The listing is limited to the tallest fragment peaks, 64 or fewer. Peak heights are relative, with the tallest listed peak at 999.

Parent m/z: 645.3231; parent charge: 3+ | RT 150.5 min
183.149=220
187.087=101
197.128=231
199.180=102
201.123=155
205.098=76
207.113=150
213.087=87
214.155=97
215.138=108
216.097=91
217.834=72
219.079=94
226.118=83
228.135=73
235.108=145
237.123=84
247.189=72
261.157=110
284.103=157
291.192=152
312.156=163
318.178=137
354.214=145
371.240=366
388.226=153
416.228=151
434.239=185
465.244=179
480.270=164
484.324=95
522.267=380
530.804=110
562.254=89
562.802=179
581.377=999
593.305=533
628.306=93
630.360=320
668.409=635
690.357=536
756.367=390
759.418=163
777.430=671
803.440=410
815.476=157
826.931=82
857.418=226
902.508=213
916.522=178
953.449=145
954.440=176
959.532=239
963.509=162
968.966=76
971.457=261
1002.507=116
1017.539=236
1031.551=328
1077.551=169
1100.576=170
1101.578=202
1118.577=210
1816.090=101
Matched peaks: y2 261.157; y3 318.178; y4 465.244; y5 522.267; y6 593.305; y7 756.367; y8 857.418; y9 971.457; b4 434.239; b6 630.360; b7 777.430; b8 963.509; b9 1077.551; y9-H2O 953.449; y9-NH3 954.440; b4-H2O 416.228; b7-H2O 759.418
Putative peptide: KGFTPVFWNTYAGFGNK
How sure: 99%
PTMs: none | Monoisotopic mass: 1932.9523 Da | Precursor error: -2.5 ppm | Share of listed intensity explained: 33% | Cleavages seen: 11 of 16 | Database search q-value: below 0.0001 | Taxon: Chlorobaculum tepidum
Probably co-isolated: LYRQEIIDSFSPLPVR/3 at m/z 645.02, with y3 371.240; y4 484.324; y5 581.377; y6 668.409; b5 690.357; b6 803.440; y7 815.476; y8 902.508; b7 916.522; y9 1017.539; b8 1031.551; b9 1118.577

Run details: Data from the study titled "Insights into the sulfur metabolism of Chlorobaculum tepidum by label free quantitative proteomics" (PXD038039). The analysed material came from Chlorobaculum tepidum TLS. Conditions of this sample: material: whole cell lysate; time: 40 hours post incubation. Protein cleavage by trypsin. Fragment ions were generated by HCD.